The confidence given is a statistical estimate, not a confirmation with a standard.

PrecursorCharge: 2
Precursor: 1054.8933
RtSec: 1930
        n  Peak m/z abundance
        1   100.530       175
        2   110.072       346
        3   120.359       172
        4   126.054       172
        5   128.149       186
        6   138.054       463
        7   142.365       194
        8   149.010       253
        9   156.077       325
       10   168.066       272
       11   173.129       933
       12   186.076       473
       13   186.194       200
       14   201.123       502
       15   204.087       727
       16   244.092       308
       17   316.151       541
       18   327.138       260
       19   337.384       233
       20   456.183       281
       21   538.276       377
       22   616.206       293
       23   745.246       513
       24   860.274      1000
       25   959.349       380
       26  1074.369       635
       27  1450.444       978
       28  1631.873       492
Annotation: 156.077 -> y1 | 327.138 -> y3 | 456.183 -> y4 | 616.206 -> y5 | 745.246 -> y6 | 860.274 -> y7 | 959.349 -> y8 | 1074.369 -> y9 | 201.123 -> b2 | 316.151 -> b3 | 173.129 -> a2 | 244.092 -> internal DQ | 110.072 -> H immonium
ID: SLDQSGASC(cam)EDVDEC(cam)EGNH
Conf.: 99%
Next best: none close
Modifications: carbamidomethylation on C9 and carbamidomethylation on C15; Formula: C79H121N25O39S2; Theoretical neutral mass: 2107.7695 Da; Precursor mass error: +1.2 ppm; Cleavages seen: 10 of 18; Protein match: Fibrillin-1 (Fbn1, Q61554); Protein positions: 2559-2577; Precursor neutral mass: 2107.772 Da

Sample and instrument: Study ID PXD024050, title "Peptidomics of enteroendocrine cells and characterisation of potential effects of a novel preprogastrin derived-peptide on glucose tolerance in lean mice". The material is from Mus musculus. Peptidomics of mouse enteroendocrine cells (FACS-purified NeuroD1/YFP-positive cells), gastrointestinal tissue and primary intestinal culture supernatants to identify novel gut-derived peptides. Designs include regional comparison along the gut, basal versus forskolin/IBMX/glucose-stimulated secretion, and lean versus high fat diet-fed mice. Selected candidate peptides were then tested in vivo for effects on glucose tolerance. The analysis was done without digesting the sample with a protease. Recorded on Q Exactive.